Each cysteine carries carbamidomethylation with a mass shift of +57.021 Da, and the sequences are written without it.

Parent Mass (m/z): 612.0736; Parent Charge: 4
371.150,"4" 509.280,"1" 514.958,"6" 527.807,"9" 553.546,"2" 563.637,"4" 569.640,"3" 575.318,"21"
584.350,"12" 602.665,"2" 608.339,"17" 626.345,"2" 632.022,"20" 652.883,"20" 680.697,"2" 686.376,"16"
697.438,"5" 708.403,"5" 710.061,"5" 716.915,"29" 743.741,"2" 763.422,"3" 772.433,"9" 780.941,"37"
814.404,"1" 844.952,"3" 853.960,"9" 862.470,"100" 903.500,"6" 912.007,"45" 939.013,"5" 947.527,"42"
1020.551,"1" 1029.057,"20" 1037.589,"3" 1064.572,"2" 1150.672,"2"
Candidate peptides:
1. SETAYAVYQQHLSNRPVNVLR (0.99)
Chemical formula: C107H169N33O33
Calculated monoisotopic mass: 2444.2561 Da
Explained intensity: 94%
Backbone bonds with an ion: 12 of 20
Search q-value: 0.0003
Ion assignments: 697.438 (y6), 527.807 (y9(2+)), 584.350 (y10(2+)), 652.883 (y11(2+)), 716.915 (y12(2+)), 780.941 (y13(2+)), 862.470 (y14(2+)), 575.318 (y14(3+)), 912.007 (y15(2+)), 608.339 (y15(3+)), 947.527 (y16(2+)), 632.022 (y16(3+)), 1029.057 (y17(2+)), 686.376 (y17(3+)), 1064.572 (y18(2+)), 710.061 (y18(3+)), 743.741 (y19(3+)), 1037.589 (y9-NH3), 1150.672 (y10-NH3), 708.403 (y12-NH3(2+)), 772.433 (y13-NH3(2+)), 853.960 (y14-NH3(2+)), 903.500 (y15-NH3(2+)), 939.013 (y16-NH3(2+)), 1020.551 (y17-NH3(2+)), 371.150 (b4-H2O)

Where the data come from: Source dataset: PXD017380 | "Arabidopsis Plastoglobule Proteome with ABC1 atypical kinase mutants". The origin of the sample is Arabidopsis thaliana. Sample details: strain: Col-0; time: 2.5 weeks growth; medium: soil, 16 hour photoperiod. Enzyme used for proteolysis: trypsin. Instrument: Q Exactive.